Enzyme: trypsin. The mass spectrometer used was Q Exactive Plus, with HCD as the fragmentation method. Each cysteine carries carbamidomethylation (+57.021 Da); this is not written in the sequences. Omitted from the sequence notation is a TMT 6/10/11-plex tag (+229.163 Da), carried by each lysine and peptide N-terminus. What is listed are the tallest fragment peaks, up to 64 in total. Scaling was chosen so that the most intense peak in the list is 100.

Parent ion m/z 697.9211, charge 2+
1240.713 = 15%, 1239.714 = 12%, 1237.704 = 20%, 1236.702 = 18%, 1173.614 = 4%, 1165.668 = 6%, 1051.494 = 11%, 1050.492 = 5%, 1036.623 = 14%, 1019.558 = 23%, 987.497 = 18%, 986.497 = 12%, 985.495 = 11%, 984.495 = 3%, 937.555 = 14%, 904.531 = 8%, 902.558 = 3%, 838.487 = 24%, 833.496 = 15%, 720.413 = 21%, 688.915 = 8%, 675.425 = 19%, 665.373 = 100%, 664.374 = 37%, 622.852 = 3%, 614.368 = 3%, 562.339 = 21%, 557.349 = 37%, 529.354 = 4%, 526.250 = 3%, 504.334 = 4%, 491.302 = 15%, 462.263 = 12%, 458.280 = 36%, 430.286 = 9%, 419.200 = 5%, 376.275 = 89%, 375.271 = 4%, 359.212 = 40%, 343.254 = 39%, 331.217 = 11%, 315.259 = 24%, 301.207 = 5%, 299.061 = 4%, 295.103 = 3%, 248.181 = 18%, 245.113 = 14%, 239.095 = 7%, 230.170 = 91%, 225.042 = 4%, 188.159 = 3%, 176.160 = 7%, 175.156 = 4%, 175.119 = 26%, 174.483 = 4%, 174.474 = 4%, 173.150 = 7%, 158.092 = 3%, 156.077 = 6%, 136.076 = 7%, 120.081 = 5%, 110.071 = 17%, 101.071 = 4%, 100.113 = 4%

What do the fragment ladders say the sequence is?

At charge 2+, a precursor m/z of 697.9211 gives a neutral mass of 1393.828 Da.

Stepping through the y ions from the C-terminus, beginning from water plus a proton (19.018):
y1 376.275: +357.257 = K(+229.16)
y2 491.302: +115.027 = D
y3 562.339: +71.037 = A
y4 675.425: +113.086 = L/I
y5 838.487: +163.062 = Y
y6 937.555: +99.068 = V
y7 1036.623: +99.068 = V
The gap from the last y ion to the whole peptide (MH+) is 358.21, which corresponds to E with the terminal +229.16

b series, reading in from the N-terminus, initial value a proton (1.007):
b1 359.212: +358.205 = E with the terminal +229.16
b2 458.280: +99.068 = V
b3 557.349: +99.069 = V
b4 720.413: +163.064 = Y
b5 833.496: +113.083 = L/I
b6 904.531: +71.035 = A
b7 1019.558: +115.027 = D
Last b -> MH+ - H2O (whole peptide): 357.27 = K(+229.16)

Calculated mass 1393.822 Da; matched peptide EVVYLADK. The ladders do not distinguish L from I.

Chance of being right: 99%
Ion assignments: 136.076 immonium Y, 230.170 whole tag, 331.217 a_1+, 359.212 b_1+, 376.275 y_1+, 430.286 a_2+, 458.280 b_2+, 491.302 y_2+, 529.354 a_3+, 557.349 b_3+, 562.339 y_3+, 675.425 y_4+, 688.915 prec-H2O++, 720.413 b_4+, 833.496 b_5+, 838.487 y_5+, 904.531 b_6+, 937.555 y_6+, 1019.558 b_7+, 1036.623 y_7+